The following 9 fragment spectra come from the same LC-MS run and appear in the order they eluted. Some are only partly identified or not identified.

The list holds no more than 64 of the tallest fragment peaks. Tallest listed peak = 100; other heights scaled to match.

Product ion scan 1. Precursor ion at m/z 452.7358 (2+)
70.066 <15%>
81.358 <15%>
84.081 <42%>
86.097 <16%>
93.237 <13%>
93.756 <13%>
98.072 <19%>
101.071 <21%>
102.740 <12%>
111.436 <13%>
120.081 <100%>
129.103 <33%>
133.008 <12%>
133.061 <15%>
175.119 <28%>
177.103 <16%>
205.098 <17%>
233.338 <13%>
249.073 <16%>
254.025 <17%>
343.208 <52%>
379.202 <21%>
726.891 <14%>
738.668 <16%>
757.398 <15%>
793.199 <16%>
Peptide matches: {"FGDNKPAR": 0.60}
Matched peaks: y1 at 175.119 | y3 at 343.208 | y7 at 757.398 | y7²⁺ at 379.202 | b2 at 205.098 | a2 at 177.103 | immonium P at 70.066 | immonium K-NH3 at 84.081 | immonium F at 120.081

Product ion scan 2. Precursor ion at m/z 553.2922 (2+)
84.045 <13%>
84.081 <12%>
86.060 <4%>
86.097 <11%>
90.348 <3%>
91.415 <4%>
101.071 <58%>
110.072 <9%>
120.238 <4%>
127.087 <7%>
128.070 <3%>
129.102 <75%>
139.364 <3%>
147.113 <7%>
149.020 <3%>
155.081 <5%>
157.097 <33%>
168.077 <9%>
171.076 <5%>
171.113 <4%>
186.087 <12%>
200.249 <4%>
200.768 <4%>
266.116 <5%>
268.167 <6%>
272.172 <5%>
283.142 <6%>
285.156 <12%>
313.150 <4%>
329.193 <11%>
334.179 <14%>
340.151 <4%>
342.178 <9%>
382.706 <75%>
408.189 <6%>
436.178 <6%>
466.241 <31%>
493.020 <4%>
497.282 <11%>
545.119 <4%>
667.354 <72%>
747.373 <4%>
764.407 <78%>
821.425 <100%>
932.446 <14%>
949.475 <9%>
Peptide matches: no reliable match

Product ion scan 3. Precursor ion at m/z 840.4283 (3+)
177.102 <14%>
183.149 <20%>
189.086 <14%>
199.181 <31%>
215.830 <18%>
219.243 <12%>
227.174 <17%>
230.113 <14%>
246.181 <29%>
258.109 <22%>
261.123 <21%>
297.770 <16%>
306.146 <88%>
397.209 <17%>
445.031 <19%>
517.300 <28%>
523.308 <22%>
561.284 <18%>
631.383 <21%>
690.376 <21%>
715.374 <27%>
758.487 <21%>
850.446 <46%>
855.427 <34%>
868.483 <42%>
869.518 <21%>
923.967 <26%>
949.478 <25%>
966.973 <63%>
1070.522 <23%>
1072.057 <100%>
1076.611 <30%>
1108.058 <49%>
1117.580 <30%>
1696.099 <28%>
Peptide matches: {"TGFAPISHFDASEYKTHLAAEVK": 0.90}
Elemental formula: C115H171N29O35; Calculated mass: 2518.2492 Da; Precursor error: +5.5 ppm; Share of listed intensity explained: 38%; Protein's organism: Anaerostipes caccae
Matched peaks: y2 at 246.181 | y5 at 517.300 | y8 at 868.483 | y17²⁺ at 966.973 | y19²⁺ at 1072.057 | b3 at 306.146 | y13-NH3²⁺ at 715.374 | b8-H2O²⁺ at 397.209

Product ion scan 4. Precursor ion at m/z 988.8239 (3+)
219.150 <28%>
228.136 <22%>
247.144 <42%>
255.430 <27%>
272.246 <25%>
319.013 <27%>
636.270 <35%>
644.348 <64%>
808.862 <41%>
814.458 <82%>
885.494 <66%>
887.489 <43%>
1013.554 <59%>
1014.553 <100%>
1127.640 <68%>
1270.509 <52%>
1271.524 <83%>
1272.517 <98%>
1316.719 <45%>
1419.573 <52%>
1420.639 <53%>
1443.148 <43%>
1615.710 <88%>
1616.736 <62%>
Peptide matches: not identified

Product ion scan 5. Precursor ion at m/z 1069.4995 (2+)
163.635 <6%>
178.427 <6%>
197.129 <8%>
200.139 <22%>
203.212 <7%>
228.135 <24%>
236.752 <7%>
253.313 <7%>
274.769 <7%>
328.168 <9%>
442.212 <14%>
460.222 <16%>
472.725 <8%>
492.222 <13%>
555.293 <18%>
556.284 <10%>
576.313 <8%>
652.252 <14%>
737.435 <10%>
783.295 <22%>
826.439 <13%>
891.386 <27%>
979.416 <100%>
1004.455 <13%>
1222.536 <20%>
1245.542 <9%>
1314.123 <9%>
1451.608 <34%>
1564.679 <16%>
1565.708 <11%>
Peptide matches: no reliable match

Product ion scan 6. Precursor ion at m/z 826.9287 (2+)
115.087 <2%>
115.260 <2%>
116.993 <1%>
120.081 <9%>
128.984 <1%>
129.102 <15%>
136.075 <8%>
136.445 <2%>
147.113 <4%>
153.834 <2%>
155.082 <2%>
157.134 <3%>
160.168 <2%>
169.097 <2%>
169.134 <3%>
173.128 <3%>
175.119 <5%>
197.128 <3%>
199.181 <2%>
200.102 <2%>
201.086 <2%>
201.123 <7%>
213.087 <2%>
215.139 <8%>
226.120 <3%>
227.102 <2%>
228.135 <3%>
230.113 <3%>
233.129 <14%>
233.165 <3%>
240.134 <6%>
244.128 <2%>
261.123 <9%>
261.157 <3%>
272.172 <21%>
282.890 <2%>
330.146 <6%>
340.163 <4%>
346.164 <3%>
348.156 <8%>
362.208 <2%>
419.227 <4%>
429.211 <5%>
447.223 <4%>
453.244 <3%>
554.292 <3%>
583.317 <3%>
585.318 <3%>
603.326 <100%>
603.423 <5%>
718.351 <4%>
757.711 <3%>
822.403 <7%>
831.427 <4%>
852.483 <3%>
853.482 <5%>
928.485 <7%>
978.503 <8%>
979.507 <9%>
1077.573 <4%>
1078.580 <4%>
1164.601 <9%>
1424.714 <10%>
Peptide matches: unknown

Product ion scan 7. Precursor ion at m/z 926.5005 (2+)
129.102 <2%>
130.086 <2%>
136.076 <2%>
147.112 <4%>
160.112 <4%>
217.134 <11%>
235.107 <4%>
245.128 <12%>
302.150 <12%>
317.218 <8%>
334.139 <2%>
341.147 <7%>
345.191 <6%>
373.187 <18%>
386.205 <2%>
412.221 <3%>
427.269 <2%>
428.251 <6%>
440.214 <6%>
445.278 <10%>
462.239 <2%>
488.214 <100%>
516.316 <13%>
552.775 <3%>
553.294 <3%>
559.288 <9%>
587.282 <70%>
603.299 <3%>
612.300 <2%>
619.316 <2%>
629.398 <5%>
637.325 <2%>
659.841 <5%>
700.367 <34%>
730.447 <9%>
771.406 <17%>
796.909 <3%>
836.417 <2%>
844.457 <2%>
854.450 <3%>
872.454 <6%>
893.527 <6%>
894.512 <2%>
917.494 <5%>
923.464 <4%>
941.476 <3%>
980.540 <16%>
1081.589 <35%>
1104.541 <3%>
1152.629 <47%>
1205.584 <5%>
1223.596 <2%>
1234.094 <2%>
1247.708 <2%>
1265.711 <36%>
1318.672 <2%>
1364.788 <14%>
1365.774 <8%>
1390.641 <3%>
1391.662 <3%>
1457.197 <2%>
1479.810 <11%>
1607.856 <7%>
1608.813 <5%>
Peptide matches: unidentified

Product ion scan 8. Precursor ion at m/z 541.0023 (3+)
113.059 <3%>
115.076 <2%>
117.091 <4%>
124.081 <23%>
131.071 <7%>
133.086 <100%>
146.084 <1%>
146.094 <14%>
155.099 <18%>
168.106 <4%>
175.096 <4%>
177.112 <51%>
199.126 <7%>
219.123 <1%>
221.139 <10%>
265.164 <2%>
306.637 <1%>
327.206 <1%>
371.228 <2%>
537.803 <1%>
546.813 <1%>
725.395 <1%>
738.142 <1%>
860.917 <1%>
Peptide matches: no confident match

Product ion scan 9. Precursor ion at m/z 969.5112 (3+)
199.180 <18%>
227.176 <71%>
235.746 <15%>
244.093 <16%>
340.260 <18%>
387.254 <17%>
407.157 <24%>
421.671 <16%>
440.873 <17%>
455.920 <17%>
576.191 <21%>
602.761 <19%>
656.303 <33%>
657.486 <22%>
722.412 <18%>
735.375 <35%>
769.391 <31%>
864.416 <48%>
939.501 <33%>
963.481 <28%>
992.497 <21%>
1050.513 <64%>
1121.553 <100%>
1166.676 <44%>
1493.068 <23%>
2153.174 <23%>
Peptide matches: no reliable match

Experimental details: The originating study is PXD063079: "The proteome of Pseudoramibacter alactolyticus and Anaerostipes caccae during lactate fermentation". Organisms in this study: Anaerostipes caccae and Pseudoramibacter alactolyticus. Enzymatic digestion was performed using trypsin. Instrument: Q Exactive; fragmentation: HCD.